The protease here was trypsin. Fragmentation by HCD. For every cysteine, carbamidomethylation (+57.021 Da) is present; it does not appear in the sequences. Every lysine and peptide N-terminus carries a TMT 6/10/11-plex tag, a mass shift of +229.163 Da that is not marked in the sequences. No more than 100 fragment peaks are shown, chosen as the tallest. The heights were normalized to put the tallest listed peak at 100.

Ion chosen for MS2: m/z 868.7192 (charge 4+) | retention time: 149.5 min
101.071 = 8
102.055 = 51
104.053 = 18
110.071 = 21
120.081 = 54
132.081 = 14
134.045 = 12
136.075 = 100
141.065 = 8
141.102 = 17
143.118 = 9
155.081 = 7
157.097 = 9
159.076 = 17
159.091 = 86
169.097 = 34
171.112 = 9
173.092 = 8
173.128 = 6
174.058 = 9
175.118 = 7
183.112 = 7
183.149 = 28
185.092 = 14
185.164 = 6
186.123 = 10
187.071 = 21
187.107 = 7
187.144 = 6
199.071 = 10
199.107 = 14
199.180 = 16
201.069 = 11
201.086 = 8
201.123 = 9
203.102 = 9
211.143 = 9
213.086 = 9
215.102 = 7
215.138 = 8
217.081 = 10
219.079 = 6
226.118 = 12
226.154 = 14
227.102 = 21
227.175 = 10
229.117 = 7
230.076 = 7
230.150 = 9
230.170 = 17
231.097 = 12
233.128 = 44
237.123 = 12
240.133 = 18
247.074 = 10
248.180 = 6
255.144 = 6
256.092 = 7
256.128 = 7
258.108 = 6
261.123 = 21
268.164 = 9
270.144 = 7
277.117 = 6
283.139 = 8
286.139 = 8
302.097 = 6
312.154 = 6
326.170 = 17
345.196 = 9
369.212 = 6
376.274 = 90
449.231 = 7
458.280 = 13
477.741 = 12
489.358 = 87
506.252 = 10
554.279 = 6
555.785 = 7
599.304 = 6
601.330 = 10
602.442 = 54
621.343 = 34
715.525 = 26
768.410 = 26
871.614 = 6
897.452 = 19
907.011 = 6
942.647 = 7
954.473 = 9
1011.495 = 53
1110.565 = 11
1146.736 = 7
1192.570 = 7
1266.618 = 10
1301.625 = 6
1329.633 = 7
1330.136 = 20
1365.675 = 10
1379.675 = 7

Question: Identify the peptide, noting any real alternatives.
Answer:
  DLYFEGGVSSVYLWDLDHGFAGVILIK (prob. 0.99)

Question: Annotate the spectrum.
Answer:
y1	376.274
y2	489.358
y3	602.442
y4	715.525
y6	871.614
y7	942.647
y9	1146.736
y14++	907.011
b1	345.196
b2	458.280
b3	621.343
b4	768.410
b5	897.452
b6	954.473
b7	1011.495
b8	1110.565
b22++	1329.633
b10-H2O	1266.618
b11-H2O	1365.675
internal GV	157.097
internal EG-CO	159.076
internal VS-H2O	169.097
internal EG	187.071
internal VS	187.107
internal IL-CO	199.180
internal DL-CO	201.123
internal IL	227.175
internal DL	229.117
internal FE	277.117
E immonium	102.055
H immonium	110.071
F immonium	120.081
Y immonium	136.075
W immonium	159.091
tag ion	230.170
b22++ iso1	1330.136

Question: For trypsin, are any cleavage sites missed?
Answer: It has none.

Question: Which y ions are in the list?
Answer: y1, y2, y3, y4, y6, y7, y9 and y14.

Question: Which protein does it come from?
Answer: F-actin-capping protein subunit beta (Capzb, P47757), residues 109 to 135.

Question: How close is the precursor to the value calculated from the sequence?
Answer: Error -1.6 ppm vs. calculated m/z 868.7206.